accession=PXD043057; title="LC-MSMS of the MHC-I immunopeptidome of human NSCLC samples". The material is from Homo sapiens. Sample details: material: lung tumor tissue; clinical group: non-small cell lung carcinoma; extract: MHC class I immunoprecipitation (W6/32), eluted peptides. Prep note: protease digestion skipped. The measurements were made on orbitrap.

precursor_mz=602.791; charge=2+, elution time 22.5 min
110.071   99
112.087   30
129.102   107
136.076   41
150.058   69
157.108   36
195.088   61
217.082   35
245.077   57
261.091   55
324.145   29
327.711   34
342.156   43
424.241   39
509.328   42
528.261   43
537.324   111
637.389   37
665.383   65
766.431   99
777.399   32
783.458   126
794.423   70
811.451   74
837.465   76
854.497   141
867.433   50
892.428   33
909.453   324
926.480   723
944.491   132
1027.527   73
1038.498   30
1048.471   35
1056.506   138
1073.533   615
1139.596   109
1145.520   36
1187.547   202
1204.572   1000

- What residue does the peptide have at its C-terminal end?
  Methionine, symbol M.

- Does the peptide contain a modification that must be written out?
  No, there is none to report.

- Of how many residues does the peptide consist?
  9 residues.

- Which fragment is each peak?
  Imm-R-17 at 112.087, y1 at 150.058, y2-18 at 261.091, b3-17 at 424.241, b8^2+ at 528.261, b4-17 at 537.324, b5-17 at 665.383, a6 at 783.458, b6-17 at 794.423, b6 at 811.451, b7-17 at 909.453, b7 at 926.480, b8-17 at 1038.498, y8 at 1048.471, precursor at 1204.572

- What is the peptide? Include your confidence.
  RQRLQEDEM
Estimated confidence: confident

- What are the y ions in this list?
  y1 and y8.

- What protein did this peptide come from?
  UBX domain-containing protein 1 (UBXN1, Q04323), residues 135 to 143.

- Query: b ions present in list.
  b6, b7 and b8.

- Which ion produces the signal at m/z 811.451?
  Peak m/z 811.451 -> b6: the first 6 residues (RQRLQE), charge 1+.